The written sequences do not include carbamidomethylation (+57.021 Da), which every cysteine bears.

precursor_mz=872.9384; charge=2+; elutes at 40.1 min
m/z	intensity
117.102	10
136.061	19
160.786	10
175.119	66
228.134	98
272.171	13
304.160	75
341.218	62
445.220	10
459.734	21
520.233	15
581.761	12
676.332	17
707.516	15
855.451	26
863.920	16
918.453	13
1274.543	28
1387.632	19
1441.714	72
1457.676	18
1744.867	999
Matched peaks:
1744.867	precursor+
228.134	b2+
304.160	y2+
1441.714	b12+
175.119	y1+
341.218	b3+
1274.543	y10-NH3+
459.734	y7++
1387.632	y11-NH3+
676.332	y5+
863.920	precursor-H2O++
520.233	y4+
918.453	y7+
581.761	y9++
Putative peptide: VQLIEEDLERSEER
Confidence: 99%
Close rivals: none in contention
Modified residues: none
Molecular formula: C72H121N21O29
Precursor error: -1.0 ppm
Matched intensity: 93%
Bond coverage: 8 of 13
From protein: Tropomyosin-1 (408414, A0A7M7GLV1)
Position in protein: 92-105
Organism: Apis mellifera
Measured neutral mass: 1743.862 Da
Order not fixed by the main ion series: V1-Q2, I4-E5, E6-D7, L8-E9, S11-E12

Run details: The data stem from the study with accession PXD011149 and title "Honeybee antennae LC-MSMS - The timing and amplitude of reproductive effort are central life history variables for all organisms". Sampled organism(s): Apis mellifera. The protein sample was treated with trypsin for digestion. Source instrument: Q Exactive.